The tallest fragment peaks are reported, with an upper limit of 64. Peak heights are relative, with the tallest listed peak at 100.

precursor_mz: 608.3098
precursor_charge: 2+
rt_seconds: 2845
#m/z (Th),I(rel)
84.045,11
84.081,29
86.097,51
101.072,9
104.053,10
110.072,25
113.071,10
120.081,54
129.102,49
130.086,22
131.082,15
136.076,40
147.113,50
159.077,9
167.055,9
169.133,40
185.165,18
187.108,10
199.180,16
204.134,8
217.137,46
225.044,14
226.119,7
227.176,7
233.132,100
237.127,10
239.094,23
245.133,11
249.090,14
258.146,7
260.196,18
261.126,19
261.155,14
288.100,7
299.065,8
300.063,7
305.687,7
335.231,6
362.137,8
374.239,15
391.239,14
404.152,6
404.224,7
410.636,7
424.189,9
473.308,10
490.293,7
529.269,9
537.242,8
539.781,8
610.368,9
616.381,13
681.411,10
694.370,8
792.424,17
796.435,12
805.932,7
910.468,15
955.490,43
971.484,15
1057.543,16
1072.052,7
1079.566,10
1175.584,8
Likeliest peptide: M(ox)IYNSTVMLK [98%]
Modifications: oxidation on M1
Elemental formula: C53H90N12O16S2
Calculated monoisotopic mass: 1214.6039 Da
Backbone bonds with an ion: 5 of 9
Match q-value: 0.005
Protein's organism: Saccharomyces cerevisiae
Observed mass: 1214.605 Da
Order taken from the database: M1-I2, N4-V7
Marked peaks:
m/z 147.113: y1
m/z 260.196: y2
m/z 391.239: y3
m/z 792.424: y7
m/z 955.490: y8
m/z 261.126: b2
m/z 424.189: b3
m/z 129.102: y1-H2O
m/z 130.086: y1-NH3
m/z 233.132: a2
m/z 84.081: immonium K-NH3
m/z 86.097: immonium L/I
m/z 104.053: immonium M
m/z 136.076: immonium Y
Another precursor seems to contribute: GTM(ox)TM(ox)DVFNDAHVLNK, charge 3, m/z 608.95; its peaks: b2 159.077, y2 261.155, y3 374.239, y4 473.308, y5 610.368, y8 910.468, y9 1057.543

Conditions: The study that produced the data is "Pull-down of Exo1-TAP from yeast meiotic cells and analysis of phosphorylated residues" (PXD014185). Sample from Saccharomyces cerevisiae. Experimental condition: strain: VBD2070; material: meiotic cells; genotype: ndt80 deletion, Exo1-TAP, inducible CDC5; treatment: CDC5 induction; time: 8 h 15 min in meiosis (1 h 15 min after CDC5 induction); medium: sporulation medium; extract: Exo1-TAP pull-down, excised gel band. Proteolysis was carried out with trypsin. Spectra were acquired by HCD fragmentation; the instrument was Q Exactive HF-X.